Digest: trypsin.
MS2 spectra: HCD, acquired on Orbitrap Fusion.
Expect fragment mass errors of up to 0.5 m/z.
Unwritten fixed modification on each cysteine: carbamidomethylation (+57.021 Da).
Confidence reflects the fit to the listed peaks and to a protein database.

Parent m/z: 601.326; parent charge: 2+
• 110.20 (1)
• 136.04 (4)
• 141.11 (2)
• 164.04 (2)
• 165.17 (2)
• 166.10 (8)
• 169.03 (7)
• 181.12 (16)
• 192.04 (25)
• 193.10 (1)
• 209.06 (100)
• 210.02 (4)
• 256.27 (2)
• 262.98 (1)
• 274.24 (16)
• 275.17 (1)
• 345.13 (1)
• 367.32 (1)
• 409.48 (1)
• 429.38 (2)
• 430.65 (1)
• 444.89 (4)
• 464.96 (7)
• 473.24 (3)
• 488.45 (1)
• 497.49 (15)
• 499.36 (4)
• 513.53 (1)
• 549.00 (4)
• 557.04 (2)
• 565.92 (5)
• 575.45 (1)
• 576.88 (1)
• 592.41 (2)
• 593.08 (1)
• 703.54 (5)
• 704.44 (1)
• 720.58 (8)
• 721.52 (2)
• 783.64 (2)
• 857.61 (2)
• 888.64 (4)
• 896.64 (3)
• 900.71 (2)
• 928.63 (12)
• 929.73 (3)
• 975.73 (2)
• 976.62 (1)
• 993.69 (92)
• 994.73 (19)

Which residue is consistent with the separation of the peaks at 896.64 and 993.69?
Peak-to-peak difference 97.05; matches proline (P), residue mass 97.05.

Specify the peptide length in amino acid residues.
Residues: 12.

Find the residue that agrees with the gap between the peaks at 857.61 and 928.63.
Gap of 71.02 observed, consistent with residue mass 71.04 for alanine (A).

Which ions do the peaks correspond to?
274.24 -> y3, 499.36 -> y6, 896.64 -> y9, 993.69 -> y10, 497.49 -> y10 2+, 565.92 -> y11 2+, 209.06 -> b2, 703.54 -> b6, 857.61 -> b8, 928.63 -> b9, 464.96 -> b9 2+, 549.00 -> b11 2+, 181.12 -> a2, 592.41 -> precursor-H2O 2+, 704.44 -> b6 isotope, 929.73 -> b9 isotope, 994.73 -> y10 isotope

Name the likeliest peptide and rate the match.
1. AHPLRQPGAPAS (99%)

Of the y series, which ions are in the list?
y3, y6, y9, y10 and y11.

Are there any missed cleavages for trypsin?
1, after R5.

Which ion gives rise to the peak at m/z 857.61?
The annotation at m/z 857.61 is b8, which stands for the first 8 residues (AHPLRQPG), charge 1+.

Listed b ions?
b2, b6, b8, b9 and b11.